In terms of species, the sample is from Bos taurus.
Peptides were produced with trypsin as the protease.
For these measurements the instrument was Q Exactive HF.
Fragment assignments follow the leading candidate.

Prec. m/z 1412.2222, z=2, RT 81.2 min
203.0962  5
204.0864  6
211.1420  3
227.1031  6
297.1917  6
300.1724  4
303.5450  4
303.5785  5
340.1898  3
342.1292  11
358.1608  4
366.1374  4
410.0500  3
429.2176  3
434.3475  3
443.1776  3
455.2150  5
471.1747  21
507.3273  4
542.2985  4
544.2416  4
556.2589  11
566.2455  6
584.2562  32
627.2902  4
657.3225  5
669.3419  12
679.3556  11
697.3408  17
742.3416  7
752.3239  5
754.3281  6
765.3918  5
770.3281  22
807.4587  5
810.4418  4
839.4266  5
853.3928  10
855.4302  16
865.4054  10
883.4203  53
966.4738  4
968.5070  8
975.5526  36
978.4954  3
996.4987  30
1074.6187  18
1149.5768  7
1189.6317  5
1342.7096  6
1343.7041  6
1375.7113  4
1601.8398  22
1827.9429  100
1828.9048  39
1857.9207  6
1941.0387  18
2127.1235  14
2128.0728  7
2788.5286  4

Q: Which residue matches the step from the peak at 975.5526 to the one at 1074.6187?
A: The two peaks differ by 99.0661; this matches valine (V), residue mass 99.0684.

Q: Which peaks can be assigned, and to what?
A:
| m/z | ion |
|---|---|
| 211.1420 | b2+ |
| 227.1031 | internal PE |
| 297.1917 | internal PAK |
| 300.1724 | internal IW |
| 340.1898 | b3+ |
| 342.1292 | internal PED |
| 358.1608 | internal DEI |
| 443.1776 | internal EPES |
| 455.2150 | b4+ |
| 471.1747 | internal PEDE |
| 507.3273 | internal PAKPI |
| 542.2985 | internal EIWL |
| 544.2416 | internal DEIW |
| 556.2589 | a5+ |
| 566.2455 | b5-H2O+ |
| 584.2562 | b5+ |
| 669.3419 | a6+ |
| 679.3556 | y6+ |
| 697.3408 | b6+ |
| 807.4587 | y7+ |
| 855.4302 | a7+ |
| 865.4054 | b7-H2O+ |
| 883.4203 | b7+ |
| 968.5070 | a8+ |
| 975.5526 | y9+ |
| 978.4954 | b8-H2O+ |
| 996.4987 | b8+ |
| 1074.6187 | y10+ |
| 1189.6317 | y11+ |
| 1601.8398 | y15+ |
| 1827.9429 | y17+ |
| 1941.0387 | y18+ |
| 2127.1235 | y19+ |
| 2128.0728 | b19-NH3+ |

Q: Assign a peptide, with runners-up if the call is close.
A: IPEDEIWLPEPESVDVPAKPITTTF
Posterior probability: 0.99